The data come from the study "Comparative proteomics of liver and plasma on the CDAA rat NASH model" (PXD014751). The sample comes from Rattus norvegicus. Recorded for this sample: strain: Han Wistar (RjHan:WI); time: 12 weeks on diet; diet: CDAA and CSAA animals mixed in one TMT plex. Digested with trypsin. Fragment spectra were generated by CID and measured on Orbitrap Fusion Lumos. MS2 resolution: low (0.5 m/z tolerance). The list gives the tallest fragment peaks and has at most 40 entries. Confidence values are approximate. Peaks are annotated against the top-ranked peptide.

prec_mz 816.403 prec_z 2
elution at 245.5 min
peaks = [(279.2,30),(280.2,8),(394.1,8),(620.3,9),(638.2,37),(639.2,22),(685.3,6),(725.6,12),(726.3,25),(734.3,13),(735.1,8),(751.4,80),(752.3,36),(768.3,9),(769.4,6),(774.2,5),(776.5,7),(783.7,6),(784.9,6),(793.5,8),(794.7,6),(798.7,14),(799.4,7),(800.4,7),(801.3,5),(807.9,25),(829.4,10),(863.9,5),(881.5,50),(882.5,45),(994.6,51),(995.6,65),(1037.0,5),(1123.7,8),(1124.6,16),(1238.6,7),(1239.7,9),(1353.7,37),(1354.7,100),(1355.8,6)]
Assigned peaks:
y2 279.2
y3 394.1
y5-H2O 620.3
y5 638.2
y6 751.4
y6 isotope 752.3
b4 768.3
b5 881.5
b6 994.6
b7 1123.7
y9 1124.6
b8 1238.6
y10 1239.7
b9 1353.7
Peptide candidates:
#1 (tmt)-YDFLIIEDDPY | 99%
Modifications: a TMT 6/10/11-plex tag on the N-terminus
Calculated mass: 1630.7969 Da
Share of listed intensity explained: 47%
Protein match: Kynurenine/alpha-aminoadipate aminotransferase, mitochondrial (Aadat, Q64602)
Position in protein: 223-233
Measured neutral mass: 1630.791 Da
Termini: one end was not made by the enzyme